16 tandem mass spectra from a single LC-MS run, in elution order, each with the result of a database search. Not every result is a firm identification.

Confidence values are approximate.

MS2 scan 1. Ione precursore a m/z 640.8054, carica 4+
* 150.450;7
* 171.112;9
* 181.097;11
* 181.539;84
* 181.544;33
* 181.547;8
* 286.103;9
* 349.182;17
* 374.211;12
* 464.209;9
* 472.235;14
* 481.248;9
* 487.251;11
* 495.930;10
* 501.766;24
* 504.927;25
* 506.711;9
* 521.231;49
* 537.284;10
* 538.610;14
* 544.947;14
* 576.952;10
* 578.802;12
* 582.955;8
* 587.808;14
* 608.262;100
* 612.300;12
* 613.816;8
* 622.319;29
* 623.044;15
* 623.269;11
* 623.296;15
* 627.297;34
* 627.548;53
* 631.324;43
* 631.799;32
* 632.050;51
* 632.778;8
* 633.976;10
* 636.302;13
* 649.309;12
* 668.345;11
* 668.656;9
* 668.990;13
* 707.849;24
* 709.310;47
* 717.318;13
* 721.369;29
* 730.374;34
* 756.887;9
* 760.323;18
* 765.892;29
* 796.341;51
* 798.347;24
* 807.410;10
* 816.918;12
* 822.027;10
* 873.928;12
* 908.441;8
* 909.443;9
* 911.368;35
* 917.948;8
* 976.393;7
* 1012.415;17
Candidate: PAEKPAETPVATSPTATDSTSGDSSR
Match probability: 90%
PTMs: none | Chemical formula: C104H170N30O45 | Calculated monoisotopic mass: 2559.1936 Da | Mass error: -0.4 ppm | Intensity explained: 40%
Labelled peaks: internal VA (171.112), y3 (349.182), y4 (464.209), b10-H2O^2 (501.766), y10^2 (506.711), y5 (521.231), b11-H2O^2 (537.284), b12-H2O^2 (587.808), y6 (608.262), b13-H2O^2 (631.324), p-H2O^4 (636.302), y7 (709.310), b15-H2O^2 (730.374), b16-H2O^2 (765.892), y8 (796.341), b18-H2O^2 (873.928), y9 (911.368), y10 (1012.415)

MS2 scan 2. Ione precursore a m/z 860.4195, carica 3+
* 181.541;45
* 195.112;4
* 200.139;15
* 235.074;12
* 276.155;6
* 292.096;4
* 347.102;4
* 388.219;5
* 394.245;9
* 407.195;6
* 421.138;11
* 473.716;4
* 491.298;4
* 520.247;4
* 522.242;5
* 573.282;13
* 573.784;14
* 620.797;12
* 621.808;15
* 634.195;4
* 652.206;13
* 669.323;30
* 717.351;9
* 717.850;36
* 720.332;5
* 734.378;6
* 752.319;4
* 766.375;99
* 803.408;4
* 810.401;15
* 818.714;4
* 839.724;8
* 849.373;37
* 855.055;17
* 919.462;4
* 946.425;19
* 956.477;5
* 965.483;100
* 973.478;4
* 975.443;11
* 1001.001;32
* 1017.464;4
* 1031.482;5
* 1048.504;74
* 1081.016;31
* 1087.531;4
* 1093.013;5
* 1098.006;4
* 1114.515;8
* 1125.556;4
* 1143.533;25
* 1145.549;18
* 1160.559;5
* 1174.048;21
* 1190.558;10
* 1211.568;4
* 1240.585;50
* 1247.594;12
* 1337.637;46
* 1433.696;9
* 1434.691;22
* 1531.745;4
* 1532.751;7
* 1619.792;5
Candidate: AKPPPGGGEQEPPPPPAPQDVEMKE
Match probability: 99%
PTMs: none | Chemical formula: C113H175N29O38S | Calculated monoisotopic mass: 2578.2374 Da | Mass error: -0.3 ppm | Intensity explained: 52%
Labelled peaks: internal PP (195.112), b2 (200.139), y2 (276.155), b4 (394.245), y3 (407.195), b5 (491.298), b12^2 (573.282), b12^2 13C (573.784), y11^2 (620.797), b13^2 (621.808), y12^2 (669.323), y13^2 (717.850), y14^2 (766.375), b10 (919.462), y8 (975.443), b11-NH3 (1031.482), b11 (1048.504), y10 (1143.533), b12 (1145.549), y23^2 (1190.558), y11 (1240.585), y12 (1337.637), y13 (1434.691), y14 (1531.745), y14 13C (1532.751)

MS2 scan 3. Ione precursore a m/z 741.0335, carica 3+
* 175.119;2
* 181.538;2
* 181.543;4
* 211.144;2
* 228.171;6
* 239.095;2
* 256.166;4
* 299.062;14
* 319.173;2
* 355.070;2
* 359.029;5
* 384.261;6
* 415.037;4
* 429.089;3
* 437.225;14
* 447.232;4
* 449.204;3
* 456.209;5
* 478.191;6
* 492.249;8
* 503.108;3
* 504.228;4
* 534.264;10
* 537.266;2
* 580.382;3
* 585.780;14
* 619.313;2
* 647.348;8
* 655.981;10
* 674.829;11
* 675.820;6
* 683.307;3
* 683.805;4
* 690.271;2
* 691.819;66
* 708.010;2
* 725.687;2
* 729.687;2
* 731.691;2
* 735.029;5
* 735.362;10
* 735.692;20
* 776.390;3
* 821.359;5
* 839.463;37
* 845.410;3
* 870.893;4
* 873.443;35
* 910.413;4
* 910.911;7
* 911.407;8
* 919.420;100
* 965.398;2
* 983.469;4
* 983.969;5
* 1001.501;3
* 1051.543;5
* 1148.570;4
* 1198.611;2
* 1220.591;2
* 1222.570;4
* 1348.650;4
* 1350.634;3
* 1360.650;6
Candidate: VGVKPVGSDPDFQPELSGAGSR with a sodium ion in place of a proton (+21.982 Da); the site is not settled
Match probability: 90%
Labelled peaks: y1 (175.119), a3 (228.171), b3 (256.166), y3 (319.173), b4 (384.261), y9^2 (437.225), y5 (447.232), internal PVGSD (456.209), y10-H2O^2 (492.249), y6 (534.264), b11^2 (537.266), b6 (580.382), y7 (647.348), y19^3 (655.981), b13^2 (674.829), y13-NH3^2 (683.307), y13-NH3^2 13C (683.805), y13^2 (691.819), y21^3 (708.010), p-H2O^3 (735.029), p-NH3^3 (735.362), p-NH3^3 13C (735.692), y8 (776.390), y16^2 (821.359), b9 (839.463), y17^2 (870.893), y9 (873.443), y18-H2O^2 (910.413), y18-NH3^2 (910.911), y18-NH3^2 13C (911.407), y18^2 (919.420), y19^2 (983.469), y19^2 13C (983.969), y10 (1001.501), y11 (1148.570), b12 (1220.591), b13 (1348.650)

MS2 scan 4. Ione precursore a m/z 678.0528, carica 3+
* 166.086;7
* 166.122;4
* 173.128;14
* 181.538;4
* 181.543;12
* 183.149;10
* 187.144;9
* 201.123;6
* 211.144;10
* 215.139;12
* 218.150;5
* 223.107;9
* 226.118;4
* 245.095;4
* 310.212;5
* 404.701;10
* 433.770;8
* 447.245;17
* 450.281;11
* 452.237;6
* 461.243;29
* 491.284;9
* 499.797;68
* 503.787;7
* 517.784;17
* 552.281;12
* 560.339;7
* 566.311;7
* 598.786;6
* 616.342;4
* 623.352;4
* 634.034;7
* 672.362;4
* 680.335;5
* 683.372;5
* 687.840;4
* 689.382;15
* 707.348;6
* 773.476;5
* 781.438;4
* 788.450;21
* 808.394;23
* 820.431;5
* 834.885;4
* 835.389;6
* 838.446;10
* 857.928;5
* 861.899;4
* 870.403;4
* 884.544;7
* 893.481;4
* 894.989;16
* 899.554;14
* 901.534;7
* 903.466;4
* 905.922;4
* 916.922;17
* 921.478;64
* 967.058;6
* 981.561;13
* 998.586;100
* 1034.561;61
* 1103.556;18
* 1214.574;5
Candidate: AAPPGTVTEPLPSVIVLSAGR
Match probability: 35%
Labelled peaks: internal TV-CO (173.128), internal PL-CO (183.149), internal TV (201.123), internal PL (211.144), y10-NH3^2 (491.284), y10^2 (499.797), p-NH3^3 (672.362), y9 (901.534), y10-NH3 (981.561), y10 (998.586)

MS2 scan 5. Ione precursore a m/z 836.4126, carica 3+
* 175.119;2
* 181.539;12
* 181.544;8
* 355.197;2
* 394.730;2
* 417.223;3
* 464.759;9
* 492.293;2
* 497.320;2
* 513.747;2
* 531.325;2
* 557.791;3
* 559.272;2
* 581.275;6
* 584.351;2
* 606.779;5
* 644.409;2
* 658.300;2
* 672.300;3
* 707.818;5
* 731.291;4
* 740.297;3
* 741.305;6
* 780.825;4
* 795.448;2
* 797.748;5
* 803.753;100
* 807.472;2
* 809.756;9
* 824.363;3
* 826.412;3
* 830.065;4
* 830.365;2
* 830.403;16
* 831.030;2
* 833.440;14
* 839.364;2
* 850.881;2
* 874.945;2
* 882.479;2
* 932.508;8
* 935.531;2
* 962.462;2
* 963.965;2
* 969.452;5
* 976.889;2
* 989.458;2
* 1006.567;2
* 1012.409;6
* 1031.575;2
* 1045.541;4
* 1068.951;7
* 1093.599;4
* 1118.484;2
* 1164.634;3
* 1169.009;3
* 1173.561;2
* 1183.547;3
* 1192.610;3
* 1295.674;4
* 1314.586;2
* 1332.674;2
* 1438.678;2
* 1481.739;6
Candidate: RYAGALRAS(ph)GEMASAQYITAALR
Match probability: 98%
PTMs: phosphorylation on S9 | Chemical formula: C104H172N33O35PS | Calculated monoisotopic mass: 2506.2152 Da | Mass error: +0.3 ppm | Intensity explained: 53%
Labelled peaks: y1 (175.119), b7^2 (394.730), b9-H3PO4^2 (464.759), b9^2 (513.747), y5 (531.325), b11-H3PO4^2 (557.791), b11^2 (606.779), y6 (644.409), b12^2 (672.300), b13^2 (707.818), p-H3PO4^3 (803.753), y7 (807.472), p-H2O^3 (830.403), b16^2 (850.881), y8 (935.531), y9 (1006.567), y21-H3PO4^2 (1045.541), y10 (1093.599), y11 (1164.634), y12 (1295.674), y14 (1481.739)

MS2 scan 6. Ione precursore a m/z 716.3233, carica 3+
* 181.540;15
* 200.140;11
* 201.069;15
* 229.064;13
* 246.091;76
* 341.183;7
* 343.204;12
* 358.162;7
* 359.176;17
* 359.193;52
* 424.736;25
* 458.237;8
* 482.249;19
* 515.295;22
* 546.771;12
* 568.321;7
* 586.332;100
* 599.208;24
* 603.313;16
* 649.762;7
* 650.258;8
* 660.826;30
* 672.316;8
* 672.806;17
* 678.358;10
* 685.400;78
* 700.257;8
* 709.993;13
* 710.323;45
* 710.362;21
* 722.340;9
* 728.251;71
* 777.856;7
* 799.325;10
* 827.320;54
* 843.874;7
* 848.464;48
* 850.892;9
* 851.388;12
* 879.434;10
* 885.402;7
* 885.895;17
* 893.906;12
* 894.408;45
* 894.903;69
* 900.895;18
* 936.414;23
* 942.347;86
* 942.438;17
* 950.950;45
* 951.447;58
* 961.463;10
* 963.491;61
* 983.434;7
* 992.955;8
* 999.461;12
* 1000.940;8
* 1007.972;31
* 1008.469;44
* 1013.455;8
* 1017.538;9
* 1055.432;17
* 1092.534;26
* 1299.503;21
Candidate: MNLSEEVDLEDYVARPDK and an aluminium ion in place of three protons (+23.958 Da), position not fixed by the fragments
Match probability: 90%
Labelled peaks: b2-NH3 (229.064), b2 (246.091), y3-H2O (341.183), y6^2 (343.204), internal DLE (358.162), b3 (359.176), y3 (359.193), y7^2 (424.736), y8^2 (482.249), y4 (515.295), y9^2 (546.771), y5-H2O (568.321), y5 (586.332), b5 (599.208), y10^2 (603.313), y11^2 (660.826), y6 (685.400), a6 (700.257), p-H2O^3 (710.323), y12^2 (710.362), b6 (728.251), a7 (799.325), b7 (827.320), y7 (848.464), y14^2 (851.388), b8 (942.347), y16-H2O^2 (942.438), y16^2 (951.447), y8 (963.491), y17-H2O^2 (999.461), y17^2 (1008.469), b9 (1055.432), y9 (1092.534), b11 (1299.503)

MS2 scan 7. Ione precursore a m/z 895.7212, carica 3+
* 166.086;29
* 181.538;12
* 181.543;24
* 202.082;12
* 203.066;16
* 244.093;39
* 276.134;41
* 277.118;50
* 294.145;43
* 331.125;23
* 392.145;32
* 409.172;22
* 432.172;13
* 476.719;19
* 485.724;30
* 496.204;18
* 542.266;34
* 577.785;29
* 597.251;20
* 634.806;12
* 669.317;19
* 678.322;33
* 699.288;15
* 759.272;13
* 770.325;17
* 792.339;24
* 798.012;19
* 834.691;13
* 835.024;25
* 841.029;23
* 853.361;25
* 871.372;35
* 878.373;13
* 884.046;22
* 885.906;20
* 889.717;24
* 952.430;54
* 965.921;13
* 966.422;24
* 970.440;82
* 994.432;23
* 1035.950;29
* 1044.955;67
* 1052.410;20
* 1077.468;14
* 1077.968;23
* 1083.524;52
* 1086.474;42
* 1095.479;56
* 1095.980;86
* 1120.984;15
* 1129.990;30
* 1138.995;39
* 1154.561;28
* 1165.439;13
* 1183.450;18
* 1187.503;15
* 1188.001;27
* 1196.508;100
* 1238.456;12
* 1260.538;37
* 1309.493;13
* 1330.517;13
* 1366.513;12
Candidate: NSVC(cam)HTATVIANSFMHC(cam)GTTSDQF
Match probability: 99%
PTMs: carbamidomethylation on C4 and carbamidomethylation on C17 | Chemical formula: C111H169N33O39S3 | Calculated monoisotopic mass: 2684.1418 Da | Mass error: +0.0 ppm | Intensity explained: 85%
Labelled peaks: y1 (166.086), b2 (202.082), internal SD (203.066), internal DQ (244.093), y2-H2O (276.134), y2-NH3 (277.118), y2 (294.145), internal SDQ (331.125), y3-NH3 (392.145), y3 (409.172), internal TSDQ (432.172), b9-H2O^2 (476.719), b9^2 (485.724), y4 (496.204), b10^2 (542.266), b11^2 (577.785), y5 (597.251), b12^2 (634.806), b13-H2O^2 (669.317), b13^2 (678.322), b6 (699.288), b7 (770.325), b8-H2O (853.361), b8 (871.372), b16^2 (885.906), p-H2O^3 (889.717), b9-H2O (952.430), b17^2 (965.921), b17^2 13C (966.422), b9 (970.440), b18^2 (994.432), b19-H2O^2 (1035.950), b19^2 (1044.955), y9 (1052.410), b10 (1083.524), b20-H2O^2 (1086.474), b20^2 (1095.479), b20^2 13C (1095.980), b21-H2O^2 (1129.990), b21^2 (1138.995), b11 (1154.561), y10-H2O (1165.439), y10 (1183.450), b22-H2O^2 (1187.503), b22-NH3^2 (1188.001), b22^2 (1196.508), b23^2 (1260.538), y11 (1330.517)

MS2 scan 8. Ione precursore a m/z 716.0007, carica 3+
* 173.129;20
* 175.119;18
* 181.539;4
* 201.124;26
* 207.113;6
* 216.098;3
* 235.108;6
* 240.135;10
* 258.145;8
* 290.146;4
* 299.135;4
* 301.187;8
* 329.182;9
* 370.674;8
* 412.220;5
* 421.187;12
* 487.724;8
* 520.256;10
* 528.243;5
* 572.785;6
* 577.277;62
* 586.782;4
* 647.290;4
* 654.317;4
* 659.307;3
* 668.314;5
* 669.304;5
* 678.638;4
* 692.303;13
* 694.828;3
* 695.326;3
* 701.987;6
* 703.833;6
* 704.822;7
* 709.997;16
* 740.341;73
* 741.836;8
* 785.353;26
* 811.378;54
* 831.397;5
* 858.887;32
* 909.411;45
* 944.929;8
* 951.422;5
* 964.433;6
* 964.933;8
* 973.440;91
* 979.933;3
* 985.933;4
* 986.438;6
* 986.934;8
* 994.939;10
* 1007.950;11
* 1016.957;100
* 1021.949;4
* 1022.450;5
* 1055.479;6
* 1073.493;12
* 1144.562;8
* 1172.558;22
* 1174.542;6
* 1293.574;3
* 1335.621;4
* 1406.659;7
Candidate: no confident match

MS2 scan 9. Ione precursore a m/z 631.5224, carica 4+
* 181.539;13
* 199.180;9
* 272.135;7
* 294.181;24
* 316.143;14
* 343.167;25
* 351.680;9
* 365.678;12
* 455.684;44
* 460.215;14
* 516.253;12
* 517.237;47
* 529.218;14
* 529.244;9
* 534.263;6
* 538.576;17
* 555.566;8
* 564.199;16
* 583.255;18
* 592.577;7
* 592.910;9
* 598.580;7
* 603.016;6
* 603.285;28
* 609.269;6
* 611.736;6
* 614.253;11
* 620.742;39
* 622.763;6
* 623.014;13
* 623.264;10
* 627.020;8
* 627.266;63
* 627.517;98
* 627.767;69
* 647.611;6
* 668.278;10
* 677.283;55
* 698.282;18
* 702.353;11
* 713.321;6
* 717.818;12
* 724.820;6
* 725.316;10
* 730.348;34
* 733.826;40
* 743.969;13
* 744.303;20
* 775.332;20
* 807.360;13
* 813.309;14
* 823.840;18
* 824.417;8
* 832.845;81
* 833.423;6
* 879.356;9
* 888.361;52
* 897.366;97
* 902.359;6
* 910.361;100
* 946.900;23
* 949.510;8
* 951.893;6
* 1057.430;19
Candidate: DRTSGNVEDDLIIFPDDC(cam)EFK, carrying a calcium ion in place of two protons (+37.947 Da) at an undetermined site
Match probability: 90%
Labelled peaks: b2 (272.135), y2 (294.181), b6^2 (316.143), b7^2 (365.678), y7^2 (455.684), b4 (460.215), b5 (517.237), y8^2 (529.218), b10^2 (564.199), y4 (583.255), b11-H2O^2 (611.736), b6-NH3 (614.253), b11^2 (620.742), p-H2O^4 (627.020), p-NH3^4 (627.266), p-NH3^4 13C (627.517), p-NH3^4 13C2 (627.767), b12-H2O^2 (668.278), b12^2 (677.283), y5 (698.282), a7 (702.353), b7-NH3 (713.321), b13-H2O^2 (724.820), b13-NH3^2 (725.316), b7 (730.348), b13^2 (733.826), b14^2 (807.360), y6 (813.309), y13-H2O^2 (823.840), y13^2 (832.845), y14-H2O^2 (888.361), y14^2 (897.366), y7 (910.361), y15^2 (946.900), y8 (1057.430)

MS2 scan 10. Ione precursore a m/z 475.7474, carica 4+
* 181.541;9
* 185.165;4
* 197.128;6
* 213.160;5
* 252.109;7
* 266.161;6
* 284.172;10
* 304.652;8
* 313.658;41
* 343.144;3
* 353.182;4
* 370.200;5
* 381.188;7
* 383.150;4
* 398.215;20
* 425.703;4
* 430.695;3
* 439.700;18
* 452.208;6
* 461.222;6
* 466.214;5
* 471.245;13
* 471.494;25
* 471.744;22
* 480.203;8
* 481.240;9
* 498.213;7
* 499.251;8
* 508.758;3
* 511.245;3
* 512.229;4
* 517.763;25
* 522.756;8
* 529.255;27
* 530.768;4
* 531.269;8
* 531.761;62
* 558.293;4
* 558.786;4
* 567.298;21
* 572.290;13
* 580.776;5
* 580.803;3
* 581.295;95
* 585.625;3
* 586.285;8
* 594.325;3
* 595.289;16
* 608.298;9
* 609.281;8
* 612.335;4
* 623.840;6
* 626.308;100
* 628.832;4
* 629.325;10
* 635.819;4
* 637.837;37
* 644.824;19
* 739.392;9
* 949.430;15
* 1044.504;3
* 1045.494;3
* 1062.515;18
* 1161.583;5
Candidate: QIQELVEAIVLPMNHK with a calcium ion in place of two protons (+37.947 Da) (unlocalised)
Match probability: 90%
Labelled peaks: internal LV-CO (185.165), internal LV (213.160), internal NH (252.109), y2-H2O (266.161), y2 (284.172), y5^2 (313.658), internal PMN (343.144), b3-NH3 (353.182), y6^2 (370.200), y3-NH3 (381.188), internal MNH (383.150), y3 (398.215), p-H2O^4 (471.245), p-NH3^4 (471.494), p-NH3^4 13C (471.744), internal PMNH (480.203), b4-H2O (481.240), b4 (499.251), y4-H2O (511.245), y4-NH3 (512.229), y4 (529.255), y10-H2O^2 (586.285), b5-H2O (594.325), y10^2 (595.289), y5-NH3 (609.281), b5 (612.335), y5 (626.308), y11-H2O^2 (635.819), y11^2 (644.824), y6 (739.392), b8 (949.430), b9-H2O (1044.504), b9-NH3 (1045.494), b9 (1062.515), b10 (1161.583)

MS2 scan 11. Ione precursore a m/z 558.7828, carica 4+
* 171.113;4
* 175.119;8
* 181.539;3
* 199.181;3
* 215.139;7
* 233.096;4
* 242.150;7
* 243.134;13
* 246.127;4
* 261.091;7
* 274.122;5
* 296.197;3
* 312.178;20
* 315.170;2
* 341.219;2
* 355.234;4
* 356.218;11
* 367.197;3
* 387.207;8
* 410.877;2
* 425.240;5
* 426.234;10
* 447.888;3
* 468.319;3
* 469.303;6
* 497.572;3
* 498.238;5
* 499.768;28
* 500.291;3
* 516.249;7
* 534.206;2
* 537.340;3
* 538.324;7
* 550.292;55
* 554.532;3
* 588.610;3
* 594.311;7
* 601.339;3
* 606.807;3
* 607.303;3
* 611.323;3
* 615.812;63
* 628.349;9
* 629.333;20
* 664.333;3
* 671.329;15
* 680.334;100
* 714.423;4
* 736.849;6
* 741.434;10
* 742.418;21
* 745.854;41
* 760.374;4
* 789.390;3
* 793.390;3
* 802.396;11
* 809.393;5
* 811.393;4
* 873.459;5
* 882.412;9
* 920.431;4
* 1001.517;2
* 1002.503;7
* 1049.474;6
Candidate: IQ(deam)LLC(cam)LMEMTFTRPANHR
Match probability: 98%
PTMs: deamidation on Q2 and carbamidomethylation on C5 | Chemical formula: C96H158N28O27S3 | Calculated monoisotopic mass: 2231.1013 Da | Mass error: +0.3 ppm | Intensity explained: 84%
Labelled peaks: y1 (175.119), a2 (215.139), internal MT (233.096), b2 (243.134), internal LC(cam)-CO (246.127), internal ME (261.091), internal LC(cam) (274.122), y2 (312.178), b3 (356.218), y9^3 (367.197), internal LLC(cam) (387.207), y10^3 (410.877), y7^2 (426.234), b4 (469.303), y12^3 (497.572), y8^2 (499.768), internal LLC(cam)L (500.291), internal Q(deam)LLC(cam) (516.249), internal C(cam)LME (534.206), y9^2 (550.292), p-NH3^4 (554.532), y14^3 (588.610), y5 (594.311), a5 (601.339), y10-H2O^2 (606.807), y10-NH3^2 (607.303), b5-H2O (611.323), y10^2 (615.812), b5 (629.333), y11-H2O^2 (671.329), y11^2 (680.334), a6 (714.423), y12-H2O^2 (736.849), b6 (742.418), y12^2 (745.854), y13-H2O^2 (793.390), y13^2 (802.396), b13-NH3^2 (811.393), b7 (873.459), y14^2 (882.412), b8 (1002.503)

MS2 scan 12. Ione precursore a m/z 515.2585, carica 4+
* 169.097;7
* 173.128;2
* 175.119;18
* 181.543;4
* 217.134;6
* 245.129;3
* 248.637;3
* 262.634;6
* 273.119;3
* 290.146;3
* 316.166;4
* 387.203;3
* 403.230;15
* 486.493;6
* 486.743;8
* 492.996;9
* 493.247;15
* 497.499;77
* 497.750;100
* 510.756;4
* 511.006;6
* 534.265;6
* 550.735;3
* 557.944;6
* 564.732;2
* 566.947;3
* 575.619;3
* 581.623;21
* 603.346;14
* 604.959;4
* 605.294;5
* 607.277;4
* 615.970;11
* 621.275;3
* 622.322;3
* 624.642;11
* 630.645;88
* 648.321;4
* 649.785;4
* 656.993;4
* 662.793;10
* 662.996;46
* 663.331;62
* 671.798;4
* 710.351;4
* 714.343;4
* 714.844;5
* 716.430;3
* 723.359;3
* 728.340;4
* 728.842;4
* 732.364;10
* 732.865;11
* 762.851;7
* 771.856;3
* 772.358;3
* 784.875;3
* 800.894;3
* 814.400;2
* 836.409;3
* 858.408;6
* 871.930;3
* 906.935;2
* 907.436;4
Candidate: no confident match

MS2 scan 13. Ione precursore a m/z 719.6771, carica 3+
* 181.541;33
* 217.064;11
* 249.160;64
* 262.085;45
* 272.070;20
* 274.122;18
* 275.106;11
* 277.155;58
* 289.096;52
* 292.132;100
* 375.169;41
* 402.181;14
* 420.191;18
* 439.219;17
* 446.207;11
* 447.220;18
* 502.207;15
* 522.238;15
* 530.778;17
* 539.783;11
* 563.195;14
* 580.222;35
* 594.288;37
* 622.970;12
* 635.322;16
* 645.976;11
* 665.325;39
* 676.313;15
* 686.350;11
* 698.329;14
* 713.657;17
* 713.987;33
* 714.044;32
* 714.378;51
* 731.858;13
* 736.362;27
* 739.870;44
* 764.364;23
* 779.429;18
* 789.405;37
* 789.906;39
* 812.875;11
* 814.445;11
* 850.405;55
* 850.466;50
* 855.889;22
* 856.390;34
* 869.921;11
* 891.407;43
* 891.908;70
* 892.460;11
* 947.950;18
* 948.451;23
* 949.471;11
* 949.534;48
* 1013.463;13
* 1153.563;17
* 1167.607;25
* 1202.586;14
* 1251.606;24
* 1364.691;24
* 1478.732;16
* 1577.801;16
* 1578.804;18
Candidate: IYMNLEKPDFINVC(cam)QC(cam)L
Match probability: 99%
PTMs: carbamidomethylation on C14 and carbamidomethylation on C16 | Chemical formula: C95H149N23O28S3 | Calculated monoisotopic mass: 2156.0105 Da | Mass error: -0.5 ppm | Intensity explained: 38%
Labelled peaks: a2 (249.160), y2-H2O (274.122), b2 (277.155), y2 (292.132), y3-H2O (402.181), y3 (420.191), internal NVC(cam)Q (502.207), b4 (522.238), y4-NH3 (563.195), y4 (580.222), b5 (635.322), internal PDFINV (686.350), b12^2 (739.870), b6 (764.364), b13^2 (789.405), b13^2 13C (789.906), b7 (892.460), b16^2 (1013.463), b10 (1251.606), b11 (1364.691), b12 (1478.732), b13 (1577.801), b13 13C (1578.804)

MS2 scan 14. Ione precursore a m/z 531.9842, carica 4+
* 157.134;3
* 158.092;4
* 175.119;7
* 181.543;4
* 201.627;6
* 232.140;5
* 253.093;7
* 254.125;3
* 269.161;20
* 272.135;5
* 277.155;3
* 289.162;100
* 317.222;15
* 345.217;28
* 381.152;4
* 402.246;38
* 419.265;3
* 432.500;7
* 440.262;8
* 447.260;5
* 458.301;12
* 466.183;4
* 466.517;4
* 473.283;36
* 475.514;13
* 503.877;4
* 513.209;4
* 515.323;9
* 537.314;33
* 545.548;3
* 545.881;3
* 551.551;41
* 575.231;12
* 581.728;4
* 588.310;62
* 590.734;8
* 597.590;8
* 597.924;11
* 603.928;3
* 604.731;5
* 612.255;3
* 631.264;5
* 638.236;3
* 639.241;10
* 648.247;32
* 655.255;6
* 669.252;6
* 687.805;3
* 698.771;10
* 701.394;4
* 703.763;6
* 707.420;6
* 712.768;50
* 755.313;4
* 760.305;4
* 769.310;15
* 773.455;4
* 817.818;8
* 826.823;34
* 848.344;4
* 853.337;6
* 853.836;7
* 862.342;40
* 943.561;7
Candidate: DHQPC(cam)IIFMDEIDAIGGR plus a calcium ion in place of two protons (+37.947 Da), site not determined
Match probability: 90%
Labelled peaks: y1-NH3 (158.092), y1 (175.119), y4^2 (201.627), y2 (232.140), b2 (253.093), y3-NH3 (272.135), y3 (289.162), b3 (381.152), y4 (402.246), y5 (473.283), y6 (588.310), y11^2 (631.264), b5 (638.236), b10-H2O^2 (639.241), b10^2 (648.247), y12^2 (687.805), y7 (701.394), b11-H2O^2 (703.763), b11^2 (712.768), b12-H2O^2 (760.305), b12^2 (769.310), b13-H2O^2 (817.818), b13^2 (826.823), b14-H2O^2 (853.337), b14-NH3^2 (853.836), b14^2 (862.342)

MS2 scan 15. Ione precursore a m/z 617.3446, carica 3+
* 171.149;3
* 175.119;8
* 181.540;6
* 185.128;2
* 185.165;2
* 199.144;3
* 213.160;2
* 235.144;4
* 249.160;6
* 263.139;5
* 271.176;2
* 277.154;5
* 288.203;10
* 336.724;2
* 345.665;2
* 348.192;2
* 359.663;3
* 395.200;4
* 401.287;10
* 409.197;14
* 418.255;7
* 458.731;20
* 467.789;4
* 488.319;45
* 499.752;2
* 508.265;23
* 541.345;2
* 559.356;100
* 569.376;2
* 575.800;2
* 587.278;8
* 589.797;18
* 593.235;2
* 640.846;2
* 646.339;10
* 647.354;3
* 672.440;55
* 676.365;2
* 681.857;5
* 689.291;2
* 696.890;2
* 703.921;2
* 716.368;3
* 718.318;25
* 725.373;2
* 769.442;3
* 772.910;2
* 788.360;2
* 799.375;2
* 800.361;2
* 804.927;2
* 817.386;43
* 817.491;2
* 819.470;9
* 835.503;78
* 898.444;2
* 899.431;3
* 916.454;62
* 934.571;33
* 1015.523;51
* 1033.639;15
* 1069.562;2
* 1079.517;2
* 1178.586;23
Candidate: KTNDQMVVVYLASLIR
Match probability: 99%
PTMs: none | Chemical formula: C82H140N22O24S | Calculated monoisotopic mass: 1849.0132 Da | Mass error: -0.6 ppm | Intensity explained: 93%
Labelled peaks: internal VV-CO (171.149), y1 (175.119), internal LA (185.128), internal VV (199.144), internal VY-CO (235.144), internal YL-CO (249.160), internal VY (263.139), y2-NH3 (271.176), internal YL (277.154), y2 (288.203), y6^2 (336.724), internal YLA (348.192), b6^2 (359.663), y3 (401.287), b7^2 (409.197), y7^2 (418.255), b8^2 (458.731), y8^2 (467.789), y4 (488.319), b9-NH3^2 (499.752), b9^2 (508.265), y5-H2O (541.345), y5 (559.356), b5 (587.278), b10^2 (589.797), b11^2 (646.339), y6 (672.440), b12^2 (681.857), b13-H2O^2 (716.368), b6 (718.318), b13^2 (725.373), b14-H2O^2 (772.910), b7-H2O (799.375), b7-NH3 (800.361), b7 (817.386), y7-H2O (817.491), y7 (835.503), b8-H2O (898.444), b8-NH3 (899.431), b8 (916.454), y8 (934.571), b9 (1015.523), y9 (1033.639), b10 (1178.586)

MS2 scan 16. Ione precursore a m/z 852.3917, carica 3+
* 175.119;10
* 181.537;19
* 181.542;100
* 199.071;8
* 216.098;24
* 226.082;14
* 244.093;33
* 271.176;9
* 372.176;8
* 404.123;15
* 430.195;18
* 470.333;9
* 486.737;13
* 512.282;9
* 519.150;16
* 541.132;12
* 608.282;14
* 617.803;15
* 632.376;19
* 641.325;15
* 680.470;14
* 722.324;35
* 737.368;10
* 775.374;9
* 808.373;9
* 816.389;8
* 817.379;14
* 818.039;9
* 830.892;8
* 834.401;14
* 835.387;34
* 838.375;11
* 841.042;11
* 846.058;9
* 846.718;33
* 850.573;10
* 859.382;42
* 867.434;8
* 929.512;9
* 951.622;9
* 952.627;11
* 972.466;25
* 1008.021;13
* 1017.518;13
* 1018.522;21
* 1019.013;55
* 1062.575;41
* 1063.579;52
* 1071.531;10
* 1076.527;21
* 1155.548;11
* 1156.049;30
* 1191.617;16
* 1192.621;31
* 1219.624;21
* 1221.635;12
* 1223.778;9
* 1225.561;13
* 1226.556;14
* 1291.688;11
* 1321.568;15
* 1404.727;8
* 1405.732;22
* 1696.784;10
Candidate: NEC(cam)DPALALLSDYVLHNSNTMR + a sodium ion in place of a proton (+21.982 Da) (site open)
Match probability: 90%
Labelled peaks: y1 (175.119), a2 (216.098), b2-H2O (226.082), b2 (244.093), b3 (404.123), y7^2 (430.195), y8^2 (486.737), b4 (541.132), y5 (608.282), y10^2 (617.803), y6 (722.324), y13^2 (775.374), p-NH3^3 (846.718), y7 (859.382), y15^2 (867.434), y8 (972.466), y18^2 (1008.021), y9 (1071.531), y19^2 (1076.527), b12 (1321.568), b15 (1696.784)

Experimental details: Sample source (organism): Homo sapiens. The digestion used trypsin. Analysis was carried out on Orbitrap Eclipse.